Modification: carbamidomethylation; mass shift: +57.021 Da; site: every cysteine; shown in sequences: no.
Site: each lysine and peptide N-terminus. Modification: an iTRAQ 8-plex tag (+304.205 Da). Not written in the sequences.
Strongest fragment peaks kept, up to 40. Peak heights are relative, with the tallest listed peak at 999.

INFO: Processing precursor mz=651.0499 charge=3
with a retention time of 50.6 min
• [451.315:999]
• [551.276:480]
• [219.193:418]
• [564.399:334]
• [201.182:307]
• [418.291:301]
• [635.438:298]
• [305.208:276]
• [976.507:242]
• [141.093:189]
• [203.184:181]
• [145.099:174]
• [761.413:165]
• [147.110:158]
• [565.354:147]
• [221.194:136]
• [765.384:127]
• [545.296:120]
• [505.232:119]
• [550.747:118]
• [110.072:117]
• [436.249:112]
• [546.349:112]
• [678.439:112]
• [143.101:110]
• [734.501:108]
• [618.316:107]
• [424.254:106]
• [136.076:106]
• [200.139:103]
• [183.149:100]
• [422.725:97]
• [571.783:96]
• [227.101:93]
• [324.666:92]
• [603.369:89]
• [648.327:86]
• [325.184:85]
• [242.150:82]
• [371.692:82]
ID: MDPLTNLQVAIK 99%
Modified residues: only the fixed ones; Protein: AP complex subunit beta (C7M84_024422, A0A3R7PTT3); Protein positions: 786-797; Measured neutral mass: 1950.128 Da
Ions assigned: 451.315 [y1], 564.399 [y2], 635.438 [y3], 734.501 [y4], 436.249 [b1], 551.276 [b2], 648.327 [b3], 761.413 [b4], 976.507 [b6]

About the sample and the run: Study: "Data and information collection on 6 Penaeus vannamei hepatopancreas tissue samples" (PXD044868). Source organism: Penaeus vannamei. Sample details: material: hepatopancreas; treatment: white spot syndrome virus infection; time: 12 h post infection. Protein digestion was performed with trypsin. Tandem mass spectra were obtained on Q Exactive HF.